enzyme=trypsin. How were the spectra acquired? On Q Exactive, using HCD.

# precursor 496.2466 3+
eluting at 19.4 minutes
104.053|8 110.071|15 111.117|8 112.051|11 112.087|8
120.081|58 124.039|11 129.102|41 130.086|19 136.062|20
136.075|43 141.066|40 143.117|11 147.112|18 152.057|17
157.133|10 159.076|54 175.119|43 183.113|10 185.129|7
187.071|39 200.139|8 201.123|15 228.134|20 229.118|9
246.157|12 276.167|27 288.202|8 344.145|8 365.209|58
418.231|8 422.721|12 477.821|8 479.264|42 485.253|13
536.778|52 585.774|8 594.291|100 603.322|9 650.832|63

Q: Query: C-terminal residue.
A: Arginine (R).

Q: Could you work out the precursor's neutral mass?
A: 1485.718 Da, where the mass equals 3 times (m/z − 1.00728).

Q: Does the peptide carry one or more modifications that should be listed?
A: No modification to report.

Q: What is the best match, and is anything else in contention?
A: GEIDDIDNLGNRR - confident

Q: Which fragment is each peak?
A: 112.087 Imm-R-NH3, 159.076 a2+, 175.119 y1+, 187.071 b2+, 200.139 internal NL-CO, 201.123 internal ID-CO, 228.134 internal NL, 229.118 internal ID, 344.145 internal IDD, 365.209 y6++, 422.721 y7++, 479.264 y8++, 485.253 y4-NH3+, 536.778 y9++, 585.774 y10-NH3++, 594.291 y10++, 650.832 y11++

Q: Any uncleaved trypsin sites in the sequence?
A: missed=1; after R12.

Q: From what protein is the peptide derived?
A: DNA-directed RNA polymerase subunit beta (rpoB, B8GZW7), residues 448 to 460.

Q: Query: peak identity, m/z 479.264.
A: The peak at m/z 479.264 belongs to y8++, i.e. the last 8 residues (IDNLGNRR), charge 2+.